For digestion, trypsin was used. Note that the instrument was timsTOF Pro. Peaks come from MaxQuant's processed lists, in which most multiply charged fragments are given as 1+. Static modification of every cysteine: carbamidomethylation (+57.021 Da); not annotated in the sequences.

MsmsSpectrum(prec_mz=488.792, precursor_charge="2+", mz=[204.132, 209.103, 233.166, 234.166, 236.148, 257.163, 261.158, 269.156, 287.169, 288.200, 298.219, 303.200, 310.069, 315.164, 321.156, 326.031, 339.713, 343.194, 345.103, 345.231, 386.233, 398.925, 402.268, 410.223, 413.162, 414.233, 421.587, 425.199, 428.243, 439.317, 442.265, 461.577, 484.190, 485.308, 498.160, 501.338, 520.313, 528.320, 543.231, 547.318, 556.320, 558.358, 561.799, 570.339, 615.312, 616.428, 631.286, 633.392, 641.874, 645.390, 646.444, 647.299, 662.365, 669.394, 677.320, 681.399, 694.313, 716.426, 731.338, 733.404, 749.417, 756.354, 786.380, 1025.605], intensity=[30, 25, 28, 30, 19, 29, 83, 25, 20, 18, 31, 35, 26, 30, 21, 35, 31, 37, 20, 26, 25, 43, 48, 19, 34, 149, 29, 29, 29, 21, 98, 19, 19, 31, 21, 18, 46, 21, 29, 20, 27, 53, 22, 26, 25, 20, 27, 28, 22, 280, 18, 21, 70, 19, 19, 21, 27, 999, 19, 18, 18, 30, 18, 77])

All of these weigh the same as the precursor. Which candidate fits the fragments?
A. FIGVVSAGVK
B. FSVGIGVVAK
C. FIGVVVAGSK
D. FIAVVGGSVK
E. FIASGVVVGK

Answer: E, FIASGVVVGK.

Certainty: high
Fragment matches: 204.132 = y2, 233.166 = a2, 261.158 = b2, 303.200 = y3, 315.164 = internal ASGV, 343.194 = internal SGVV, 402.268 = y4, 501.338 = y5, 558.358 = y6, 645.390 = y7, 716.426 = y8